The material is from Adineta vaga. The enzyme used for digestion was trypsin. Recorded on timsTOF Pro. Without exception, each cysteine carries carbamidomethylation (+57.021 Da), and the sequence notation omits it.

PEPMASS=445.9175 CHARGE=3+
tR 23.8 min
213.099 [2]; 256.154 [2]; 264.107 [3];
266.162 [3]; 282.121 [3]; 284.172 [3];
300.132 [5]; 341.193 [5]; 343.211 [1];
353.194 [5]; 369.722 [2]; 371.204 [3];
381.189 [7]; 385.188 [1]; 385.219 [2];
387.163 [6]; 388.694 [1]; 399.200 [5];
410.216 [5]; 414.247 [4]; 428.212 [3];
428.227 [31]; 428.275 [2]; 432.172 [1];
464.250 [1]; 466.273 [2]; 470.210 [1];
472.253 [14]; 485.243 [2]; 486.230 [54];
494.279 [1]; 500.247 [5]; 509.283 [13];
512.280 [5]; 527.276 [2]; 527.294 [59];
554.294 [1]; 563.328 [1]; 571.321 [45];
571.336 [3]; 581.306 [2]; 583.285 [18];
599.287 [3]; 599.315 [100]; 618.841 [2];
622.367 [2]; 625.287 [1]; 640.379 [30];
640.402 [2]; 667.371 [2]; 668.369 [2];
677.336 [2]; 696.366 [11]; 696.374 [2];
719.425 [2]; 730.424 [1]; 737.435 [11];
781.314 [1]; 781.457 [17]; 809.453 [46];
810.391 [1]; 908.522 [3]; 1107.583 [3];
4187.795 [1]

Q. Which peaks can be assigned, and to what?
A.
y2+	284.172
y3+	341.193
y4+	428.227
y5+	527.294
y6+	640.379
y7+	737.435
b3+	385.219
b4+	500.247
b5+	599.315
b6+	696.366
b7+	809.453
b8+	908.522
y2-H2O+	266.162
y4-H2O+	410.216
y5-H2O+	509.283
y6-H2O+	622.367
y7-H2O+	719.425
b5-H2O+	581.306
a4+	472.253
a5+	571.321
a7+	781.457
parent++	668.369
internal SGH-H2O	264.107
internal SGH	282.121
internal RDV	371.204
internal VSGH	381.189
internal DRD	387.163
internal DRDV	486.230

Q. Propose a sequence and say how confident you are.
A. IDRDVPLVSGHK (0.99)

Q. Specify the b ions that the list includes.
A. b3, b4, b5, b6, b7 and b8.

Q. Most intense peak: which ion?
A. At m/z 599.315: b5+, corresponding to the first 5 residues (IDRDV), charge 1+.